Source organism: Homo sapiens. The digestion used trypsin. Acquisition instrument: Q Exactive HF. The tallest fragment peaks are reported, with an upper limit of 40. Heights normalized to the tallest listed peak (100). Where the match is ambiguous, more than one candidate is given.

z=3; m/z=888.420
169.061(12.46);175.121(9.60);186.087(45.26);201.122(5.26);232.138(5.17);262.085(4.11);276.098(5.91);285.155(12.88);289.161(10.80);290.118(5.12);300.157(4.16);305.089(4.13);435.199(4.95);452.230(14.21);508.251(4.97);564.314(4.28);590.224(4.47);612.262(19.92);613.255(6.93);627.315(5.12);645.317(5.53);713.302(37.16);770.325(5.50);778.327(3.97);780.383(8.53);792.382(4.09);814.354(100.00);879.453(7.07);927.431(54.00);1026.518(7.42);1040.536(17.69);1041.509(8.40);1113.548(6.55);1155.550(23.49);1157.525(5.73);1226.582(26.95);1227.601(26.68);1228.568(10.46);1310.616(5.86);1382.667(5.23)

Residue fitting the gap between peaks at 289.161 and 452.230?
It works out to 163.069, which fits tyrosine (Y) (residue mass 163.063).

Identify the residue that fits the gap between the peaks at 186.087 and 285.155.
Difference 99.068, in line with valine (V) (residue mass 99.068).

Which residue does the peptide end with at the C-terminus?
R = arginine.

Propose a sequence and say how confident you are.
GQVSTATFLESC[+57.0215]GVADLITTC[+57.0215]YGGR
Conf.: 99%
Alternative assignments: none found

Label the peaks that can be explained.
169.06 b2-NH3 | 175.12 y1 | 186.09 b2 | 232.14 y2 | 262.09 int TC[+57.0215] | 285.16 b3 | 289.16 y3 | 300.16 int ADL | 305.09 int SC[+57.0215]G | 435.20 y4-NH3 | 452.23 y4 | 612.26 y5 | 627.32 b7-H2O | 645.32 b7 | 713.30 y6 | 792.38 b8 | 814.35 y7 | 927.43 y8 | 1040.54 y9 | 1155.55 y10 | 1226.58 y11 | 1382.67 y13
Probably co-isolated: AMSIM[+15.9949]NSFVTDIFER/2 at m/z 888.91, with 290.12 b3 | 564.31 y4 | 780.38 y6 | 879.45 y7 | 1026.52 y8 | 1113.55 y9 | 1227.60 y10